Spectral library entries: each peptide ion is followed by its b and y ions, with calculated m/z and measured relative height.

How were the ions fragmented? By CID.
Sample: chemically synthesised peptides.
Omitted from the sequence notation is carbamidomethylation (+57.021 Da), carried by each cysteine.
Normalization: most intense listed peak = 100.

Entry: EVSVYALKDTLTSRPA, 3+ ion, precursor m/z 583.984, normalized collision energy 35
* 187.108 : 6 [y2]
* 229.118 : 2 [b2]
* 266.148 : 4 [y5(2+)]
* 322.690 : 4 [y6(2+)]
* 343.209 : 6 [y3]
* 430.241 : 23 [y4]
* 494.775 : 8 [y9(2+)]
* 503.266 : 4 [b9(2+)]
* 531.289 : 100 [y5]
* 551.317 : 12 [y10(2+)]
* 553.790 : 10 [b10(2+)]
* 610.332 : 15 [b11(2+)]
* 644.373 : 13 [y6]
* 660.856 : 10 [b12(2+)]
* 668.367 : 48 [y12(2+)]
* 704.372 : 4 [b13(2+)]
* 717.901 : 4 [y13(2+)]
* 745.420 : 8 [y7]
* 761.417 : 44 [y14(2+)]
* 762.403 : 13 [b7]
* 782.422 : 25 [b14(2+)]
* 830.949 : 2 [b15(2+)]
* 860.447 : 4 [y8]
* 1106.573 : 2 [b10]

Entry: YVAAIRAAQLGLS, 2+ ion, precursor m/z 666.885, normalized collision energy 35
* 219.134 : 3 [y2]
* 263.139 : 3 [b2]
* 276.155 : 3 [y3]
* 334.176 : 3 [b3]
* 389.239 : 15 [y4]
* 405.213 : 3 [b4]
* 472.769 : 3 [b9(2+)]
* 500.301 : 3 [y10(2+)]
* 517.298 : 14 [y5]
* 518.297 : 8 [b5]
* 529.311 : 11 [b10(2+)]
* 535.819 : 4 [y11(2+)]
* 557.822 : 74 [b11(2+)]
* 588.335 : 4 [y6]
* 614.364 : 100 [b12(2+)]
* 674.398 : 8 [b6]
* 745.436 : 6 [b7]
* 815.473 : 11 [y8]
* 816.473 : 27 [b8]
* 928.557 : 5 [y9]
* 944.531 : 39 [b9]
* 999.595 : 4 [y10]
* 1057.615 : 25 [b10]
* 1070.632 : 10 [y11]
* 1114.637 : 26 [b11]

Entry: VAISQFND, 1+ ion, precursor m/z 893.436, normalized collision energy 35
* 284.197 : 3 [b3]
* 371.229 : 6 [b4]
* 395.156 : 26 [y3]
* 499.287 : 48 [b5]
* 523.215 : 25 [y4]
* 610.247 : 87 [y5]
* 646.356 : 100 [b6]
* 723.331 : 78 [y6]
* 760.399 : 94 [b7]

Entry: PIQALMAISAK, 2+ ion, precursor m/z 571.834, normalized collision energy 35
* 211.144 : 20 [b2]
* 218.150 : 2 [y2]
* 305.182 : 16 [y3]
* 339.203 : 29 [b3]
* 410.240 : 16 [b4]
* 418.266 : 11 [y4]
* 466.765 : 7 [y9(2+)]
* 489.303 : 17 [y5]
* 523.324 : 18 [b5]
* 620.344 : 32 [y6]
* 654.364 : 8 [b6]
* 725.401 : 13 [b7]
* 733.428 : 28 [y7]
* 804.465 : 50 [y8]
* 838.486 : 10 [b8]
* 925.518 : 3 [b9]
* 932.523 : 100 [y9]
* 996.555 : 2 [b10]
* 1045.607 : 5 [y10]